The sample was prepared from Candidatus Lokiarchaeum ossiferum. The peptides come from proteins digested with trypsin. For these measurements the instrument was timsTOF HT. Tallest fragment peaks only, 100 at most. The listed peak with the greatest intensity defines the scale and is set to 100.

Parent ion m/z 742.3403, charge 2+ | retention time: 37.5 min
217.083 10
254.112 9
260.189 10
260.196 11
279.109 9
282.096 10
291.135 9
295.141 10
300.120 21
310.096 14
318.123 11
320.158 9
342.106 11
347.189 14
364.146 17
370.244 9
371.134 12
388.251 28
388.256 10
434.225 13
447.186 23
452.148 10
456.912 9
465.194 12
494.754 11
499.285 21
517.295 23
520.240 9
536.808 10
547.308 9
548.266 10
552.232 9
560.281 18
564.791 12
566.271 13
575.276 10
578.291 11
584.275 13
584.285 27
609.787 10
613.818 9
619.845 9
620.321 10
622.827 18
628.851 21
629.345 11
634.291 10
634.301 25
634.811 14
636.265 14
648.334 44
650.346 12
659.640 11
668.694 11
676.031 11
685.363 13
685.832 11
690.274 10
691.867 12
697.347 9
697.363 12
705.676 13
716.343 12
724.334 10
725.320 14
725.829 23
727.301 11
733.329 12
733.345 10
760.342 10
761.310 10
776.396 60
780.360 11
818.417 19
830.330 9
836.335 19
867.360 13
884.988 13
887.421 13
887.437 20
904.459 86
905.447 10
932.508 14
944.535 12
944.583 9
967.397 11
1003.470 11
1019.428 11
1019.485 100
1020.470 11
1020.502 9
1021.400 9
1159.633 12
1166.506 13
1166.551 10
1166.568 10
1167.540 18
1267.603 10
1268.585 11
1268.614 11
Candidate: DTTFDQQMEQIK
ID confidence: 99%
Calculated mass: 1482.6661 Da; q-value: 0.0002; Measured neutral mass: 1482.666 Da; Residues the ladder does not order: D1-T2, I11-K12
Fragment ions: y2 at 260.196, y3 at 388.256, y4 at 517.295, y5 at 648.334, y6 at 776.396, y7 at 904.459, y8 at 1019.485, y9 at 1166.551, y10 at 1267.603, y10^2 at 634.301, b2 at 217.083, b4 at 465.194, b7 at 836.335, b8 at 967.397, y3-H2O at 370.244, y4-H2O at 499.285, y7-NH3 at 887.437, y9-NH3^2 at 575.276, b3-H2O at 300.120, b4-H2O at 447.186, b6-H2O at 690.274, precursor-H2O^2 at 733.329, y10 M+1 at 1268.614